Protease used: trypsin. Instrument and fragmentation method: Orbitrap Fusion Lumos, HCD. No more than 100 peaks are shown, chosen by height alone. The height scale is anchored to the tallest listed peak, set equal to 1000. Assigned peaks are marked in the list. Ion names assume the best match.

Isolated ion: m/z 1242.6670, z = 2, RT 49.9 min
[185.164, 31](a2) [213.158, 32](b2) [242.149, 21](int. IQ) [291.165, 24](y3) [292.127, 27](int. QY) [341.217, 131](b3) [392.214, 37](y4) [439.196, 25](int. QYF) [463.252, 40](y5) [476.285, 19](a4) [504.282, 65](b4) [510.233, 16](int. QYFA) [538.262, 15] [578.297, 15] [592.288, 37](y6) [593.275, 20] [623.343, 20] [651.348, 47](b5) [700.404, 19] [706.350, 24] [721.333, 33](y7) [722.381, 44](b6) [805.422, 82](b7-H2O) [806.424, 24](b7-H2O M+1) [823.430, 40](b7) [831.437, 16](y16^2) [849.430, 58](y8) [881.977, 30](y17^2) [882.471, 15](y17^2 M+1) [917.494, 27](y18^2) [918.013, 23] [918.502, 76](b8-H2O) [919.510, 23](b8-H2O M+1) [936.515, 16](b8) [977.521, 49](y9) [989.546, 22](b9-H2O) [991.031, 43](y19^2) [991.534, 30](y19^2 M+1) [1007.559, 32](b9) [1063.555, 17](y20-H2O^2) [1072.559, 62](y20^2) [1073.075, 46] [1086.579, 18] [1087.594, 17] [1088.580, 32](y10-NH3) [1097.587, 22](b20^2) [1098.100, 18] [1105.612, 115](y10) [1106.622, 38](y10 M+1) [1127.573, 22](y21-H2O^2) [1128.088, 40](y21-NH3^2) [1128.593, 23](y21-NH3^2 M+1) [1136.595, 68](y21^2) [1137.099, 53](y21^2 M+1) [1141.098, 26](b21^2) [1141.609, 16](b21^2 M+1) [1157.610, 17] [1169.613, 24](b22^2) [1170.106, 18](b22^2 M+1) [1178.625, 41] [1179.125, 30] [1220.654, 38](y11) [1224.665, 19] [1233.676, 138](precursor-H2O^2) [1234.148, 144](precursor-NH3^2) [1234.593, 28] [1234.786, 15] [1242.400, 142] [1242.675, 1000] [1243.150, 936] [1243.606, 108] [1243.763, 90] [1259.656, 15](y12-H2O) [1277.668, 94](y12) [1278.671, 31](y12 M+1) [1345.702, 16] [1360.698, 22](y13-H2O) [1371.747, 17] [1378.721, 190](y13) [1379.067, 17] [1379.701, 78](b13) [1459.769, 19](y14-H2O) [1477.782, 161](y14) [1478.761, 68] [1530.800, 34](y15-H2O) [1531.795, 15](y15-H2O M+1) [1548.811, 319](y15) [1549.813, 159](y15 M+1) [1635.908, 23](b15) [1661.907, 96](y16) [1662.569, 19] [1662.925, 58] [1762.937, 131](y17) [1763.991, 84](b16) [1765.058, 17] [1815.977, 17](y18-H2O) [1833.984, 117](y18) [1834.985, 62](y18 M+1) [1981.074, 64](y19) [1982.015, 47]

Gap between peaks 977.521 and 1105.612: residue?
Difference 128.091, in line with lysine (K) (residue mass 128.095).

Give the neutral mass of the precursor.
Neutral mass: 2483.319 Da; formula: (m/z − 1.00728) × 2.

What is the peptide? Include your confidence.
{"VIQYFATIAVTGDKKKEEATSGK": "99%"}

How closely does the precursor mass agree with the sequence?
Referenced to the computed m/z of 1242.6709, the error is -3.1 ppm.